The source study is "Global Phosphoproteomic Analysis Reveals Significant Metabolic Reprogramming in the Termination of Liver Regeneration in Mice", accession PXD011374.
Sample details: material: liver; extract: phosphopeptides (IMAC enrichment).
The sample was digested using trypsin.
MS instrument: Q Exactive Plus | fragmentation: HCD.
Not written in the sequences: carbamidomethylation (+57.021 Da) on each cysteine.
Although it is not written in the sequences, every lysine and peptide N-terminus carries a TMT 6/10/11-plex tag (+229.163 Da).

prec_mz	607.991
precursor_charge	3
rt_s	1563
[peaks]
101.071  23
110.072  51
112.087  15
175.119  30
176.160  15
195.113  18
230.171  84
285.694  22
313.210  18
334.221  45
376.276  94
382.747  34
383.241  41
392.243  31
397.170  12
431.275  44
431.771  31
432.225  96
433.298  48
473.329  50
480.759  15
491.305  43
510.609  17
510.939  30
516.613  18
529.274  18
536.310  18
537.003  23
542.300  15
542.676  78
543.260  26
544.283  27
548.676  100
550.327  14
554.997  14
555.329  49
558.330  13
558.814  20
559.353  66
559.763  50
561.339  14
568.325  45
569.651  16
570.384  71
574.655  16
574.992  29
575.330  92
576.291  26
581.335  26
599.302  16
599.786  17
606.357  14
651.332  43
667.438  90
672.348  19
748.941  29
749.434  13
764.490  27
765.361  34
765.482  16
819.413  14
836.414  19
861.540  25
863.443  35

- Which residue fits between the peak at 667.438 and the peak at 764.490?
  Spacing 97.052 -> proline (P), residue mass 97.053.

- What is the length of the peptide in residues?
  Number of residues: 11.

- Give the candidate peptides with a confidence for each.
  RRT(+79.97)AS(+79.97)PPPPPK, probability 0.99

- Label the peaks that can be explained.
  112.09	imm(R-NH3)
230.17	tag ion
285.69	y3 2+
313.21	b3-H3PO4 2+
334.22	y4 2+
376.28	y1
382.75	y5 2+
431.28	y6 2+
432.23	b5-H3PO4 2+
473.33	y2
529.27	b7-H3PO4 2+
570.38	y3
575.33	parent-H3PO4 3+
667.44	y4
764.49	y5
861.54	y6
863.44	b5-H3PO4

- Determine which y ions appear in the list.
  y1, y2, y3, y4, y5 and y6.

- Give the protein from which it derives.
  Serine/arginine repetitive matrix protein 1 (Srrm1, Q52KI8), residues 631 to 641.